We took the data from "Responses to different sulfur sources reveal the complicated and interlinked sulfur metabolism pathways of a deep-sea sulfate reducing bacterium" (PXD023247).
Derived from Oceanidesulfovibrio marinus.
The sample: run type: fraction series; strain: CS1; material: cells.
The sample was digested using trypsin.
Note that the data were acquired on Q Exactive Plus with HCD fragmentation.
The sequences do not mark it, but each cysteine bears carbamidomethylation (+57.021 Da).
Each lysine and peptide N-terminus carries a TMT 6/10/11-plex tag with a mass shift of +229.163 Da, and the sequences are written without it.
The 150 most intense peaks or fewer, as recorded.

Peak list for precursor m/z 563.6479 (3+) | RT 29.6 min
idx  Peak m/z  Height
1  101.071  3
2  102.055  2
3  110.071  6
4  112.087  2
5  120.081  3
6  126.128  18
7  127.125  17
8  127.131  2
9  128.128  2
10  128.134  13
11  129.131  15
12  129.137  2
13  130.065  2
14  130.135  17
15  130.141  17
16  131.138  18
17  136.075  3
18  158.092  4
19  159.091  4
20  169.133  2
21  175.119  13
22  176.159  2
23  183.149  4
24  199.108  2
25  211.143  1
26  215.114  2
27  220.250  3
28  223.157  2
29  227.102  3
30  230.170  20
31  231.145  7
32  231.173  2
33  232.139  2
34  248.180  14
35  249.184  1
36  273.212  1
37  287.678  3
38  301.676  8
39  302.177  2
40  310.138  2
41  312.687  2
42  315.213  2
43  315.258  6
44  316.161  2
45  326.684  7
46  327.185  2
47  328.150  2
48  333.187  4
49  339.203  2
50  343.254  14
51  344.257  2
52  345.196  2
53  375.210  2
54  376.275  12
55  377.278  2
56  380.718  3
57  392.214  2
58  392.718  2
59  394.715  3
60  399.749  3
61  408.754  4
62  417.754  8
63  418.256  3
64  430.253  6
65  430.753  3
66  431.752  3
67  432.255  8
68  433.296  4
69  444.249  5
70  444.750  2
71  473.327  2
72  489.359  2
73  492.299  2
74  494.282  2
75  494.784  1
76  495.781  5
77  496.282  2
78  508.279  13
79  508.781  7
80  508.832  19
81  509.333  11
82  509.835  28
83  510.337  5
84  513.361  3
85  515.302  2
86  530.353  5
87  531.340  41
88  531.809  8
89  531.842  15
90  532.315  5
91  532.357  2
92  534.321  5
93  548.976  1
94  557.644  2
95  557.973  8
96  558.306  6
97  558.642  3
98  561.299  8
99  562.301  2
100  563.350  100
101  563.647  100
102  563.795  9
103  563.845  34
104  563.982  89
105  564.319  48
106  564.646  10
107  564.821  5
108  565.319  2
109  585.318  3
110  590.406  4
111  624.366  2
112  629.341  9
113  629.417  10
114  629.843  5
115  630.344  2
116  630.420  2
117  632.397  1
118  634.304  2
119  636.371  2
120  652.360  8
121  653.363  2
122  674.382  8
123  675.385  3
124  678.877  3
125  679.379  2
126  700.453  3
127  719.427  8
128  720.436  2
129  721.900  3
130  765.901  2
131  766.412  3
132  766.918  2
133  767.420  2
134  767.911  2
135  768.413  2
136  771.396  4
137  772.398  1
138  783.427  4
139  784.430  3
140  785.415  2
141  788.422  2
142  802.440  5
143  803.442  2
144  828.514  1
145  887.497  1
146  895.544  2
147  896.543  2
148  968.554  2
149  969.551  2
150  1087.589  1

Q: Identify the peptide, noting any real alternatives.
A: RSEWVQLEVTGR
Confidence in the match: almost certain
Not ruled out: nothing close

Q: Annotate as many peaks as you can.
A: 175.12 is y(1), 232.14 is y(2), 333.19 is y(3), 432.26 is y(4), 561.30 is y(5), 674.38 is y(6), 802.44 is y(7), 1087.59 is y(9), 301.68 is b(3)^2, 788.42 is b(4), 394.72 is b(4)^2, 887.50 is b(5), 444.25 is b(5)^2, 508.28 is b(6)^2, 629.34 is b(8)^2, 678.88 is b(9)^2, 158.09 is y(1)-NH3, 215.11 is y(2)-NH3, 316.16 is y(3)-NH3, 785.42 is y(7)-NH3, 392.72 is y(7)-H2O^2, 585.32 is b(3)-NH3, 771.40 is b(4)-NH3, 557.64 is parent-H2O^3, 557.97 is parent-NH3^3, 563.65 is parent^3, 101.07 is imm Q, 102.06 is imm E, 112.09 is imm R-NH3, 159.09 is imm W, 230.17 is cleaved tag, 126.13 is reporter ion, 127.13 is reporter ion, 127.13 is reporter ion, 128.13 is reporter ion, 128.13 is reporter ion, 129.13 is reporter ion, 129.14 is reporter ion, 130.14 is reporter ion, 130.14 is reporter ion, 131.14 is reporter ion, 231.17 is cleaved tag 13C, 302.18 is b(3)^2 13C, 444.75 is b(5)^2 13C, 508.78 is b(6)^2 13C, 558.31 is parent-NH3^3 13C, 558.64 is parent-NH3^3 13C2, 562.30 is y(5) 13C, 563.98 is parent^3 13C, 564.32 is parent^3 13C2, 629.84 is b(8)^2 13C, 630.34 is b(8)^2 13C2, 675.39 is y(6) 13C, 679.38 is b(9)^2 13C, 772.40 is b(4)-NH3 13C, 803.44 is y(7) 13C

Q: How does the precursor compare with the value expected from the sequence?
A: The error is +0.6 ppm relative to the theoretical m/z of 563.6476.

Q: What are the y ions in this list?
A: y1, y2, y3, y4, y5, y6, y7 and y9.

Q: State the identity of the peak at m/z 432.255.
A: Peak at m/z 432.255, assigned y(4): the last 4 residues (VTGR), charge 1+.